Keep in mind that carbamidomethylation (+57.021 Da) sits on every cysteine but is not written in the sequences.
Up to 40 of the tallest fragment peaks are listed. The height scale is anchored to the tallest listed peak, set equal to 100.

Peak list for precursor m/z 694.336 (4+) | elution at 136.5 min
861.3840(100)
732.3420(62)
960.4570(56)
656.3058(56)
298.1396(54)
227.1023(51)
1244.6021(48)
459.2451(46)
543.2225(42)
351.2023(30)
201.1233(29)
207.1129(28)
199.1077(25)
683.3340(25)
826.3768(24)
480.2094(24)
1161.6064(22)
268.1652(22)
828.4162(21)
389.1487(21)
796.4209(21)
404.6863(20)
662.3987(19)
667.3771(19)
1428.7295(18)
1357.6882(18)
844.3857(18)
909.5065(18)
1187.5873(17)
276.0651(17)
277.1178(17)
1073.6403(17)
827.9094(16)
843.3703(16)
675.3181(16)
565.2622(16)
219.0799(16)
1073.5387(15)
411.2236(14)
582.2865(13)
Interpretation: ICDPGLTSFEPEALGNLVEGTDFHR
Confidence: 90%
Modifications: only the fixed ones
Formula: C121H184N32O41S
Monoisotopic mass: 2773.3017 Da
Bond coverage: 15 of 24
Organism: Dicentrarchus labrax
Fragment matches: y7 (861.3840), y6 (732.3420), y8 (960.4570), b6 (656.3058), internal-PEA (298.1396), internal-EP (227.1023), y11 (1244.6021), y3 (459.2451), b5 (543.2225), internal-EP-28 (199.1077), b8-18 (826.3768), internal-PGL (268.1652), y15^2+ isotope (828.4162), b3 (389.1487), y13 (1428.7295), y12 (1357.6882), b8 (844.3857), y10 (1187.5873), internal-CD (276.0651), internal-FE (277.1178), y15^2+ (827.9094), y7-18 (843.3703), y5 (675.3181), y9 (1073.5387), internal-PEAL (411.2236), internal-PEALGN (582.2865)

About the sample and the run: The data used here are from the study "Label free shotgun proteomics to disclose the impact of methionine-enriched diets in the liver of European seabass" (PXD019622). Species: Dicentrarchus labrax. The protease here was trypsin. The measurements were made on Q Exactive.